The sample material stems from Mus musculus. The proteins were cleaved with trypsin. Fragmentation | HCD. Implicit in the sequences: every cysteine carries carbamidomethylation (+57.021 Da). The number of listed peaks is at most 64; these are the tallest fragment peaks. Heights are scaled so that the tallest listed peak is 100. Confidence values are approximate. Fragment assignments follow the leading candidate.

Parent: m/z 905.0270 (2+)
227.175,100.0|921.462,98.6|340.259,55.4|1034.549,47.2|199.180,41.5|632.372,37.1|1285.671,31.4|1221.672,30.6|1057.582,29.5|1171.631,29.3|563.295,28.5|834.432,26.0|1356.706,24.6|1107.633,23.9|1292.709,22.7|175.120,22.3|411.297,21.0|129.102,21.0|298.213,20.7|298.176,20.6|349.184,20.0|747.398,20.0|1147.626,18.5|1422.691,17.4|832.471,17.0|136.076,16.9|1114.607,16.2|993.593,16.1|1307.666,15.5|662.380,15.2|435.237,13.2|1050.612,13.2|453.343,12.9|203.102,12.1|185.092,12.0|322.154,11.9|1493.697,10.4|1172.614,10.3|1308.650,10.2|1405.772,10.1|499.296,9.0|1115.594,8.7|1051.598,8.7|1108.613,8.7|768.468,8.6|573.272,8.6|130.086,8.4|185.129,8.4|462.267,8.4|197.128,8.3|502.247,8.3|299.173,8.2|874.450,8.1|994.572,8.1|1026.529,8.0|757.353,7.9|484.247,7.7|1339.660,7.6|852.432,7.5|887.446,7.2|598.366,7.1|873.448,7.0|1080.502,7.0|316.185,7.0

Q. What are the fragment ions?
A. 175.120 y1 +R; 322.154 y2 +M(ox); 435.237 y3 +I; 563.295 y4 +Q; 832.471 y7 +GLV; 1057.582 y9 +PQ; 1114.607 y10 +G; 1171.631 y11 +G; 1285.671 y12 +N; 1356.706 y13 +A; 227.175 b2 +LI; 340.259 b3 +I; 453.343 b4 +L; 499.296 y4-CH4SO; 598.366 y5-CH4SO; 768.468 y7-CH4SO; 1050.612 y10-CH4SO; 1107.633 y11-CH4SO; 1221.672 y12-CH4SO; 1292.709 y13-CH4SO; 199.180 a2; 298.213 int(ILA); 299.173 int(LAN); 411.297 int(IILA)

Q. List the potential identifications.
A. LIILANGGPQGLVQIM(ox)R
Confidence: 99%

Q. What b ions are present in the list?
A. b2, b3 and b4.

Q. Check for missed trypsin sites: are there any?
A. Count: 0.

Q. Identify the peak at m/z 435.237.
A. m/z 435.237, ion y3, the last 3 residues (IMR), charge 1+.